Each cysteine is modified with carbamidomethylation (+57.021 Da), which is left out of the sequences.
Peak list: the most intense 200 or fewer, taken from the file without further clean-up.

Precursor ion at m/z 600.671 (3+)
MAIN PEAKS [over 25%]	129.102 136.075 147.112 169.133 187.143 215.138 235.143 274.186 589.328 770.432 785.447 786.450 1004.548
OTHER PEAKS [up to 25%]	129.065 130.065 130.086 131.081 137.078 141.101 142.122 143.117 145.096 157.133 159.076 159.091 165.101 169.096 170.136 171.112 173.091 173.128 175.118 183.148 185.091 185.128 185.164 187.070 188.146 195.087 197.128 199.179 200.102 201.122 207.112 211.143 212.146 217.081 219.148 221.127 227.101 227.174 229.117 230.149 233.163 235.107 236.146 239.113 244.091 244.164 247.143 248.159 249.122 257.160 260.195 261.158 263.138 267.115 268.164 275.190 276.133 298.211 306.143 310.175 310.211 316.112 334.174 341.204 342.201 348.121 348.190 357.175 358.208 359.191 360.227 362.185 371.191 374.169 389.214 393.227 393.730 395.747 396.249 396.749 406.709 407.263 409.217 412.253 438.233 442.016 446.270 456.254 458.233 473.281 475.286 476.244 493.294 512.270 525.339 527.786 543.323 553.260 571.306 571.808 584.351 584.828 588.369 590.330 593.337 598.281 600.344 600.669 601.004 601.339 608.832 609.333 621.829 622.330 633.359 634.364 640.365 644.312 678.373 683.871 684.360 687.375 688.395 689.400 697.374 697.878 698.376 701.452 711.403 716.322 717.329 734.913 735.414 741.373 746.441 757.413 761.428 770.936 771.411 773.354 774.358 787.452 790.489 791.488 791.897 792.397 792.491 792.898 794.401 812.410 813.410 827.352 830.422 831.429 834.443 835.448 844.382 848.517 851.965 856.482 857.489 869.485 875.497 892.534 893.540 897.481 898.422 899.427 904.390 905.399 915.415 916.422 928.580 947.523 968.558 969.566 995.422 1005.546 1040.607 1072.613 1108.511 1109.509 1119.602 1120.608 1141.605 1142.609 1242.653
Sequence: RGIEKPPFELPEFIK
Estimated confidence: 99%
Elemental formula: C86H134N20O22 | Backbone bonds with an ion: 8 of 14 | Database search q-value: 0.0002 | Precursor neutral mass: 1798.991 Da
Assignments:
y1 +K 147.112
y2 +I 260.195
y3 +F 407.263
y5 +PE 633.359
y6 +L 746.441
y9 +PFE 1119.602
y10++ +P 608.832
b4 456.254
b5 +K 584.351
b6++ +P 341.204
b9++ +PFE 527.786
b12++ +LPE 697.374
y1-H2O 129.102
y1-NH3 130.086
y8-H2O 1004.548
b7-NH3 761.428
prec+++ 600.669
prec+++ iso1 601.004
prec+++ iso2 601.339
y10++ iso1 609.333
y5 iso1 634.364
b12++ iso1 697.878
b12++ iso2 698.376
y8-H2O iso1 1005.546
y9 iso1 1120.608

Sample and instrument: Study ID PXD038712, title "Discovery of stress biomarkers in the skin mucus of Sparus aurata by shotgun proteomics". The sample was taken from Sparus aurata. Experimental condition: material: skin mucus; treatment: hypoxia. Enzymatic digestion was performed using trypsin. The data come from Q Exactive.